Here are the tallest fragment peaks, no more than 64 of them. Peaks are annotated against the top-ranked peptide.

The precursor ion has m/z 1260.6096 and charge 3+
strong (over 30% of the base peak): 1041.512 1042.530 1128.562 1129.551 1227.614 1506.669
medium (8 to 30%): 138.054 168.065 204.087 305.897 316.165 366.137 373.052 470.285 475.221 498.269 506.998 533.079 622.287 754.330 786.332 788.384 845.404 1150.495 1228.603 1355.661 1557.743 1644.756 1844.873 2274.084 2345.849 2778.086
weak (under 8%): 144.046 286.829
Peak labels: y5 at 475.221, y8 +ELA at 788.384, y9 +G at 845.404, y11 +PV at 1041.512, y12 +S at 1128.562, y13 +V at 1227.614, y15 +GA at 1355.661, y17 +SD at 1557.743, y18 +S at 1644.756, y20 +SL at 1844.873, b5 at 622.287, b11 at 1150.495, b14 +QEV at 1506.669, int. PFA at 316.165
Matches:
#1 KQDYSPSSGEAQEVPFALSLSSDGAVSPVGELAAGGDR picked at isotope +1 [0.90]
PTMs: none; Calculated monoisotopic mass: 3777.7970 Da; Explained intensity: 62%; Bond coverage: 13 of 37; Protein match: Rab11 family-interacting protein 1 (RAB11FIP1, Q6WKZ4); Residues: 713-750; Observed mass: 3778.807 Da (M+1 peak); Order not shown by the fragments: K1-S5, P6-A11, Q12-V14, P15-L18, S19-L20, S22-D23, G24-A25, P28-V29, E31-A33, A34-R38

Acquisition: The sample is from Homo sapiens. Digestion enzyme: trypsin. Acquired with HCD fragmentation.